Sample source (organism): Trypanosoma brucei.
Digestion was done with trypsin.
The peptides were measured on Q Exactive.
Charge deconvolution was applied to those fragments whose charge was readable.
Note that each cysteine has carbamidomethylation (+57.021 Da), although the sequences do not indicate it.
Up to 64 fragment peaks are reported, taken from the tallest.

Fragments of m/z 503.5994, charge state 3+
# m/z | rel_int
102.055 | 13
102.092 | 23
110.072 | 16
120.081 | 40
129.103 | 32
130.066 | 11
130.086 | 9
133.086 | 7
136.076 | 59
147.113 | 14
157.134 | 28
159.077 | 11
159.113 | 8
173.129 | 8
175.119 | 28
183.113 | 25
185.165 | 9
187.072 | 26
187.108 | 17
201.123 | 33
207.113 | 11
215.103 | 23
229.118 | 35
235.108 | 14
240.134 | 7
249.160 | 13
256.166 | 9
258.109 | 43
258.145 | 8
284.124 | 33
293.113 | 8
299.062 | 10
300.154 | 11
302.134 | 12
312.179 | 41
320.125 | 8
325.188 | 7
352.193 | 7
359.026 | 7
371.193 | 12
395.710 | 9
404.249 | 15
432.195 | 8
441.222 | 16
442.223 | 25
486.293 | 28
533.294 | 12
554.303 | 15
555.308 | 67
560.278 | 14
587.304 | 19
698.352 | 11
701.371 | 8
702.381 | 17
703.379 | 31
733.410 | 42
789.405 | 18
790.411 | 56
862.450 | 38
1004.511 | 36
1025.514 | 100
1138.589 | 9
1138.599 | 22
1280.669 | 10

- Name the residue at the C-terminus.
  Lysine [K].

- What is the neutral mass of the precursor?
  Using (m/z − 1.00728) × 3, the mass is 1507.776 Da.

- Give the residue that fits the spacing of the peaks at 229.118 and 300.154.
  The match is alanine (A): gap 71.036, residue mass 71.037.

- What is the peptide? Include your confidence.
  LDAAIYESLEKEK
Reliability: 99%

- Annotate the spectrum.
  - immonium E, 102.055
- y1-H2O, 129.103
- y2-NH3++, 130.066
- y1-NH3, 130.086
- immonium Y, 136.076
- y1, 147.113
- a2, 201.123
- b2, 229.118
- internal AAI, 256.166
- internal DAA, 258.109
- y2-H2O, 258.145
- b3, 300.154
- b4, 371.193
- y3, 404.249
- y4, 533.294
- y12++, 698.352
- y6, 733.410
- y7, 862.450
- y8, 1025.514
- y9, 1138.599
- y11, 1280.669

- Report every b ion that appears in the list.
  b2, b3 and b4.

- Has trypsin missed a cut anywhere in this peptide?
  n = 1; after K11.

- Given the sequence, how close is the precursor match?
  m/z (calc) = 503.5996; error = -0.4 ppm.